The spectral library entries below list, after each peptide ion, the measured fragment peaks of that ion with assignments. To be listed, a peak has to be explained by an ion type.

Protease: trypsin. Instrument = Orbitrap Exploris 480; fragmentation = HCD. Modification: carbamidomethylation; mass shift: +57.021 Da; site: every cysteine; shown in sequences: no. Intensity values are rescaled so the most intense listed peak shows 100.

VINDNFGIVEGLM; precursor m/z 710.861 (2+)
* 120.080 / 62 (immonium F)
* 150.057 / 100 (y1)
* 185.164 / 34 (a2)
* 213.159 / 18 (b2)
* 263.141 / 24 (y2)
* 286.138 / 30 (VEG internal)
* 300.154 / 13 (EGL internal)
* 344.116 / 7 (NDN internal)
* 399.222 / 11 (GIVE internal)
* 491.184 / 9 (NDNF internal)
* 703.334 / 9 (b6)
* 743.329 / 25 (b7-NH3)
* 760.357 / 23 (b7)
* 856.416 / 25 (b8-NH3)
* 873.441 / 24 (b8)
* 955.474 / 7 (b9-NH3)
* 972.505 / 6 (b9)
P(correct): 0.99

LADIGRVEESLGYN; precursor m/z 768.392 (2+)
* 133.060 / 65 (y1)
* 136.075 / 100 (immonium Y)
* 157.133 / 14 (a2)
* 171.112 / 5 (IG internal)
* 173.127 / 5 (SL-CO internal)
* 185.127 / 11 (b2)
* 193.096 / 19 (GY-CO internal)
* 201.122 / 8 (SL internal)
* 221.091 / 10 (GY internal)
* 229.116 / 4 (DI internal)
* 258.142 / 4 (SLG internal)
* 279.094 / 7 (y2-NH3)
* 296.122 / 17 (y2)
* 300.154 / 13 (b3)
* 353.143 / 4 (y3)
* 626.359 / 4 (b6)
* 854.468 / 8 (b8)
* 955.511 / 4 (a9)
* 983.507 / 12 (b9)
* 1042.545 / 5 (a10)
* 1048.495 / 10 (y9-H2O)
* 1052.527 / 8 (b10-H2O)
* 1070.541 / 19 (b10)
* 1123.536 / 8 (y10)
* 1155.629 / 21 (a11)
* 1183.624 / 19 (b11)
* 1212.651 / 8 (a12)
* 1240.646 / 60 (b12)
* 1351.641 / 6 (y12)
* 1375.716 / 10 (a13)
* 1403.711 / 8 (b13)
P(correct): 0.99